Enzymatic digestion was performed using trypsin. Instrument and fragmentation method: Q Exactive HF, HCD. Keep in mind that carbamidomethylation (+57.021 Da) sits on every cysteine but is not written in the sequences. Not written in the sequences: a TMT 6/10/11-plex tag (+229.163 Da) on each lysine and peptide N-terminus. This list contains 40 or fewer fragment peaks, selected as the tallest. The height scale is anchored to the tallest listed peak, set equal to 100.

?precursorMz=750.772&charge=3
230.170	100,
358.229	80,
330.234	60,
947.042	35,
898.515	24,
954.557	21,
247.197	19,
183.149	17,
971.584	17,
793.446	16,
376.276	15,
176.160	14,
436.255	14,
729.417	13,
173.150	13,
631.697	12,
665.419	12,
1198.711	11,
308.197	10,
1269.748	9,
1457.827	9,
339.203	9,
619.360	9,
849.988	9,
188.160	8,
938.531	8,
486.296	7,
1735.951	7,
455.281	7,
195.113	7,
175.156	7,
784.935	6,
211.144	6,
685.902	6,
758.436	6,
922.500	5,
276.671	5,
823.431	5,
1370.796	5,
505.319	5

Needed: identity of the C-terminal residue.
K (lysine).

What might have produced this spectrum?
QPPIQSTAGAVPVRNEK
Posterior probability: 99%
Other contenders: none found

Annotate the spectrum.
internal-PI-CO 183.149
internal-PP 195.113
internal-PI 211.144
intact tag 230.170
internal-PPI 308.197
a1 330.234
internal-PIQ 339.203
b1 358.229
y1 376.276
internal-PPIQ 436.255
b2 455.281
y6^2 486.296
y2 505.319
y3 619.360
y16^3 631.697
b4 665.419
y11^2 685.902
y12^2 729.417
y4-NH3 758.436
y13-NH3^2 784.935
y13^2 793.446
y14^2 849.988
y15^2 898.515
y16-NH3^2 938.531
y16^2 947.042
y6-NH3 954.557
y6 971.584
y9 1198.711
y10 1269.748
y11 1370.796
y12 1457.827